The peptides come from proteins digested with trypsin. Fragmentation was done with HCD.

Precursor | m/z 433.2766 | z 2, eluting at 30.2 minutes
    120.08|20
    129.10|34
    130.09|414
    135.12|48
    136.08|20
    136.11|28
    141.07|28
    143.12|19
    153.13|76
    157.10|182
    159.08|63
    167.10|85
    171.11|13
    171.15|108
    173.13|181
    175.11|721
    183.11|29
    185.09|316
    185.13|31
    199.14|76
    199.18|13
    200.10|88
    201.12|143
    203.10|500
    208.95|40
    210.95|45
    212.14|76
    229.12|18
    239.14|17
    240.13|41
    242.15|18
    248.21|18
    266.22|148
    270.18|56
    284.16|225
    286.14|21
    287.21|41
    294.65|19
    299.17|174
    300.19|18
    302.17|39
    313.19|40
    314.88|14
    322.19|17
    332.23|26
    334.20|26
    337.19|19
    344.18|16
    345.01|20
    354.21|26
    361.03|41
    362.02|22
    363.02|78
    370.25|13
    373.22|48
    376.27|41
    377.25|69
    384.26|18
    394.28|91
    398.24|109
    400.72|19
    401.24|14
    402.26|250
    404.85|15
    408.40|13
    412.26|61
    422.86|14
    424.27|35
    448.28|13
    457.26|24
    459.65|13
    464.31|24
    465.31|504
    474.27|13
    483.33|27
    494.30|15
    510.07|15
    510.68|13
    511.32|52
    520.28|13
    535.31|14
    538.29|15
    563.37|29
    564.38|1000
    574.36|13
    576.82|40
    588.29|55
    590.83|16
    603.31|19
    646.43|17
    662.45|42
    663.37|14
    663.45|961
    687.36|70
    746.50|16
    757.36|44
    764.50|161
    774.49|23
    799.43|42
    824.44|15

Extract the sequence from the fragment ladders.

The 2+ precursor ion, m/z 433.2766, has neutral mass 864.539 Da.

Start at 19.018 (water plus a proton) and follow the y series from the C-terminus:
y1 153.13: +134.11 = K(+6.02)
y2 266.22: +113.09 = L/I
y3 394.28: +128.06 = Q
y4 465.31: +71.03 = A
y5 564.38: +99.07 = V
y6 663.45: +99.07 = V
y7 764.50: +101.05 = T
MH+ minus the last y ion: 101.05 = T

Start at 1.007 (a proton) and follow the b series from the N-terminus:
b2 203.10: +202.09 = tentatively A + M, or T + T, order unknown
b3 302.17: +99.07 = V
b4 401.24: +99.07 = V

The peptide comes out as TTVVAQLK(+6.02), calculated mass 864.538 Da. Note that the steps do not separate L from I.

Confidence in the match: 99%
Annotation: {"135.12": "y1-H2O", "136.11": "y1-NH3", "143.12": "internal-VA-CO", "153.13": "y1", "171.11": "internal-VA", "171.15": "internal-VV-CO", "173.13": "internal-TV-CO", "175.11": "a2", "183.11": "internal-TV-H2O", "185.09": "b2-H2O", "199.14": "internal-VV", "200.10": "internal-AQ", "201.12": "internal-TV", "203.10": "b2", "242.15": "internal-QL", "248.21": "y2-H2O", "266.22": "y2", "270.18": "internal-VVA", "284.16": "b3-H2O", "299.17": "internal-VAQ", "300.19": "internal-TVV", "302.17": "b3", "313.19": "internal-AQL", "332.23": "y6^2", "376.27": "y3-H2O", "377.25": "y3-NH3", "394.28": "y3", "398.24": "internal-VVAQ", "401.24": "b4", "412.26": "internal-VAQL", "424.27": "precursor-H2O^2", "448.28": "y4-NH3", "465.31": "y4", "564.38": "y5", "646.43": "y6-NH3", "663.45": "y6", "764.50": "y7"}